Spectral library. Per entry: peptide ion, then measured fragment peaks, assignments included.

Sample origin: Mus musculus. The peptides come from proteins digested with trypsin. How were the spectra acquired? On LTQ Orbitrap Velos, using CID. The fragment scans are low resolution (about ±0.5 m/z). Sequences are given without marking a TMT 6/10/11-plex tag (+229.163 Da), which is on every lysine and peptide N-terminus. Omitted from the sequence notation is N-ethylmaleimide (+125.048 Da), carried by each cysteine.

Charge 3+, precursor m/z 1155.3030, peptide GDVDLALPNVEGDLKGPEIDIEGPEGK
402.3/0.057 <b2>
433.3/0.056 <y2>
562.4/0.055 <y3>
616.3/0.441 <b4>
617.2/0.117 <b4 isotope>
643.4/0.053
659.5/0.064
716.5/0.410 <y5>
729.5/0.134
730.5/0.065
800.4/0.359 <b6>
801.4/0.163 <b6 isotope>
845.4/0.071 <y6>
896.4/0.069
913.5/0.715 <b7>
914.5/0.287 <b7 isotope>
955.3/0.054
958.5/0.440 <y7>
959.5/0.224 <y7 isotope>
970.8/0.610 <y14++>
971.7/0.189
982.6/0.076
983.6/0.075
998.2/0.391 <b15++>
999.0/0.066
1027.0/0.181 <b16++>
1028.4/0.073
1048.0/0.072
1053.8/0.116
1056.5/0.123 <y8-NH3 or y16++>
1057.1/0.220
1057.7/0.139
1071.7/0.056
1073.5/0.219 <y8>
1103.1/0.161
1115.9/0.055
1121.6/0.115
1123.8/0.153
1126.3/0.067
1133.1/0.077
1134.8/0.060
1139.7/0.067 <b18++>
1146.8/0.077
1181.4/0.084
1185.8/0.099
1186.5/0.155 <y9>
1190.7/0.061
1197.2/0.077
1210.4/0.059
1218.3/0.061
1223.6/0.081 <b10>
1224.7/0.056 <b10 isotope>
1245.1/0.086 <b20-NH3++ or b20-H2O++>
1247.0/0.056
1253.9/0.836 <b20++>
1258.2/0.070
1263.6/0.068
1267.6/0.255 <y20-NH3++ or y20-H2O++>
1276.4/1.000 <y20++>
1277.4/0.182
1279.0/0.096
1284.6/0.058
1286.8/0.067
1291.3/0.062
1311.1/0.060
1314.5/0.076
1324.7/0.072
1333.0/0.263 <y21++>
1334.9/0.070
1348.5/0.062
1351.6/0.222
1352.7/0.122
1365.9/0.114 <b22-H2O++>
1368.5/0.232 <y22++>
1369.4/0.084
1375.0/0.419 <b22++>
1394.8/0.058
1403.5/0.070
1412.7/0.100 <y11>
1414.8/0.059
1424.5/0.061
1425.2/0.417 <y23++>
1426.4/0.103
1469.7/0.285 <y12>
1470.6/0.197 <y12 isotope>
1482.6/0.103 <y24++>
1507.8/0.096
1516.5/0.324 <b25++>
1524.7/0.259 <b13>
1525.7/0.222 <b13 isotope>
1528.7/0.069
1532.1/0.179 <y25++>
1532.9/0.126
1593.4/0.062
1594.7/0.112
1609.6/0.064
1654.5/0.124
1655.2/0.068
1655.9/0.199
1835.9/0.074
Probability correct: 99%

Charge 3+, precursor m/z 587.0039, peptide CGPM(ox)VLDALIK
230.2/0.035
300.2/0.029
303.0/0.017
328.2/0.010
359.3/0.027 <y1-NH3>
375.3/0.014
376.3/0.599 <y1>
377.3/0.183 <y1 isotope>
384.1/0.022
385.1/0.020
401.2/0.016
429.9/0.110 <b5++>
431.1/0.021
432.2/0.018
433.2/0.016
434.2/0.017
456.3/0.016
458.3/0.035 <b1>
459.2/0.012 <b1 isotope>
468.3/0.012
471.3/0.044 <y2-H2O>
472.3/0.046 <y2-NH3>
473.3/0.037
474.3/0.048
481.1/0.028
486.2/0.132 <b6++>
486.9/0.157
488.2/0.029
489.4/0.361 <y2>
490.3/0.134 <y2 isotope>
491.3/0.013
498.2/0.015
499.2/0.015
500.4/0.023
502.2/0.013
504.3/0.035
509.3/0.019
514.5/0.016
515.3/0.031 <b2>
516.3/0.027
523.3/0.011
530.6/0.016
544.0/0.356 <b7++>
545.0/0.040
547.3/0.027
551.2/0.014
552.3/0.031
554.6/0.010
557.3/0.014
559.3/0.114
565.7/0.041
569.3/0.143
570.3/0.078
571.4/0.010
572.4/0.016
573.5/0.018
575.4/0.019
578.4/0.051
579.3/0.144 <b8++>
579.9/0.025
581.3/0.017
602.4/0.083 <y3>
603.4/0.038 <y3 isotope>
604.4/0.017
615.4/0.016
616.3/0.011
626.7/0.011
627.3/0.032
628.3/0.010
635.1/0.010
636.2/1.000 <b9++>
637.5/0.037
673.6/0.020
676.5/0.027
683.6/0.017
692.3/0.217 <b10++>
693.0/0.644
694.0/0.038
712.3/0.018
715.5/0.013
740.3/0.020
759.3/0.025 <b4>
760.3/0.014 <b4 isotope>
767.4/0.017
771.4/0.048
772.0/0.013
788.4/0.027 <y5>
789.5/0.046
809.3/0.014
845.5/0.012
858.4/0.057 <b5>
859.4/0.048
866.0/0.029
871.4/0.015
922.4/0.012
994.4/0.014
1017.4/0.027
1086.4/0.010
1157.5/0.034 <b8>
1158.6/0.020 <b8 isotope>
Probability correct: 99%

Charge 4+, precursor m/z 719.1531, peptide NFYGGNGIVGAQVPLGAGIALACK
376.3/0.096 <y1>
377.3/0.029 <y1 isotope>
394.8/0.014
396.2/0.015
427.4/0.014
430.5/0.013
473.4/0.023
489.4/0.018
490.3/0.018
509.6/0.016
510.5/0.014
513.3/0.016
518.1/0.039
518.9/0.024
527.0/0.064
527.9/0.014
559.5/0.018
562.4/0.016
568.0/0.043
576.5/0.064
577.4/0.028
580.5/0.029
586.4/0.015
592.3/0.027
603.6/0.020
604.4/0.403 <y2>
605.3/0.186 <y2 isotope>
606.4/0.056
616.1/0.067
628.9/0.017
632.4/0.021
635.1/0.167
636.3/0.016
640.5/0.037
663.2/0.028
663.9/0.024
666.8/0.016
672.6/0.222
673.2/0.210
674.5/0.017
675.3/0.288 <y3>
676.4/0.118 <y3 isotope>
677.4/0.053
684.7/0.027
688.3/0.029
690.5/0.040
696.5/0.799
698.1/0.026
701.4/0.020
704.7/0.068
705.7/0.018
734.3/0.612 <y12++>
735.5/0.025
736.6/0.018
737.6/0.014
745.6/0.059
751.7/0.015
752.5/0.021
754.2/0.227 <b13++>
755.0/0.072
758.0/1.000
759.2/0.033
764.5/0.014
765.5/0.020
788.4/0.132 <y4>
789.4/0.071 <y4 isotope>
790.4/0.029
802.5/0.016
833.4/0.016
834.1/0.152
835.0/0.023
837.4/0.017
840.8/0.024
842.1/0.016
859.6/0.127 <y5>
860.5/0.056 <y5 isotope>
861.6/0.021
862.7/0.028
863.5/0.021
887.7/0.018
906.5/0.018
911.7/0.034
912.5/0.026
923.2/0.056
924.0/0.031
935.4/0.015
941.9/0.014
942.8/0.018
943.5/0.020
951.8/0.253 <b18++>
952.5/0.134
953.2/0.027
1008.3/0.069
1009.1/0.036
1034.7/0.019
1035.8/0.022
1043.9/0.158 <b20++>
1044.6/0.132
1100.5/0.014
1136.7/0.017
Probability correct: 99%

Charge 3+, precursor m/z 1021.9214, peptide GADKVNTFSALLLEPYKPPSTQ
473.4/0.024 <b3>
529.3/0.114 <y5>
530.2/0.027 <y5 isotope>
531.1/0.018
574.0/0.050 <y8++>
618.5/0.020
689.8/0.013
716.8/0.022
726.1/0.039
747.2/0.023
781.9/0.090 <b11++>
782.6/0.097
783.4/0.014
818.9/0.018
838.6/0.322 <b12++>
839.5/0.105
845.7/0.023
860.3/0.017
883.4/0.068
884.1/0.030
886.5/0.026 <y6>
887.5/0.019 <y6 isotope>
895.2/0.395 <b13++>
896.2/0.071
897.0/0.013
925.5/0.015
928.2/0.017
937.7/0.023
943.4/0.014
946.0/0.030
951.1/0.025
957.1/0.048
959.7/1.000 <b14++>
960.6/0.236
961.6/0.031
966.2/0.017
972.7/0.122
973.7/0.031
978.3/0.022
990.0/0.045
992.2/0.014
1000.5/0.022
1001.3/0.033
1002.6/0.015
1006.3/0.014
1007.1/0.018
1008.3/0.024 <b15++>
1009.1/0.025
1012.1/0.013
1025.1/0.015
1043.8/0.014
1050.4/0.015
1073.8/0.018
1076.1/0.013
1077.3/0.018
1079.3/0.013
1087.4/0.014
1089.8/0.043 <b16++>
1090.6/0.017
1134.9/0.022
1140.6/0.023
1144.2/0.018
1145.5/0.016
1146.5/0.371 <y8>
1147.6/0.310 <y8 isotope>
1148.5/0.073
1149.7/0.014
1172.7/0.013
1187.1/0.018
1217.2/0.015
1224.3/0.028
1227.3/0.013
1240.7/0.021
1250.4/0.025
1254.6/0.016
1257.6/0.025 <y9-H2O>
1258.7/0.024
1259.8/0.016
1268.5/0.542 <b17++>
1269.2/0.212
1270.1/0.035
1275.6/0.088 <y9>
1276.6/0.083 <y9 isotope>
1277.6/0.016
1287.9/0.016
1291.7/0.022 <b8>
1296.6/0.015
1304.5/0.014
1317.3/0.014
1388.8/0.041 <y10>
1389.6/0.026
1390.6/0.014
1407.6/0.014
1409.2/0.020
1446.5/0.018
1502.6/0.038
1675.9/0.013
1886.7/0.014
1918.0/0.022 <b14>
1919.0/0.030 <b14 isotope>
Probability correct: 99%